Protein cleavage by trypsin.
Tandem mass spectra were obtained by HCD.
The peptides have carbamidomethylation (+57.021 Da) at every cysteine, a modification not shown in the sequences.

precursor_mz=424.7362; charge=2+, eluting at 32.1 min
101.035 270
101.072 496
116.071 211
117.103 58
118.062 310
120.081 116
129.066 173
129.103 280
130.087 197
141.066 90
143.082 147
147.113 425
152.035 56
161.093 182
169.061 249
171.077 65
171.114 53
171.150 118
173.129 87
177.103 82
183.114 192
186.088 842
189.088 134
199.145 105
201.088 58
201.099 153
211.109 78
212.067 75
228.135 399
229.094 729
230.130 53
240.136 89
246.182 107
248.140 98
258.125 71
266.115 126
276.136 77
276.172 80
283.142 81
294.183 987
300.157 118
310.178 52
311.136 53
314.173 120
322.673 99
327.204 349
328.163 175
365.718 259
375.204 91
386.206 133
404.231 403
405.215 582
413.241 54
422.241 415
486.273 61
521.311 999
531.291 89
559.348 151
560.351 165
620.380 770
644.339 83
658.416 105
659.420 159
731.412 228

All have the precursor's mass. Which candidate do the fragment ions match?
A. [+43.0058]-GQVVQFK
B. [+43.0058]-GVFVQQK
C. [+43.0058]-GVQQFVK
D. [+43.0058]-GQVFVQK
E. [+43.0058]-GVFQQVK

A, i.e. [+43.0058]-GQVVQFK. b and y ions with a match: 8 for A, 2 for B, 5 for C, 6 for D and 3 for E.

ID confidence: 99%
Fragment assignments: 101.035 b1; 101.072 imm. Q; 120.081 imm. F; 129.103 y1-18; 130.087 y1-17; 147.113 y1; 171.150 int(VV-28); 199.145 int(VV); 201.099 a2; 212.067 b2-17; 228.135 int(QV); 229.094 b2; 248.140 int(QF-28); 276.136 int(QF); 276.172 y2-18; 294.183 y2; 311.136 b3-17; 327.204 int(QVV); 328.163 b3; 375.204 int(VQF); 404.231 y3-18; 405.215 y3-17; 422.241 y3; 521.311 y4; 620.380 y5; 731.412 y6-17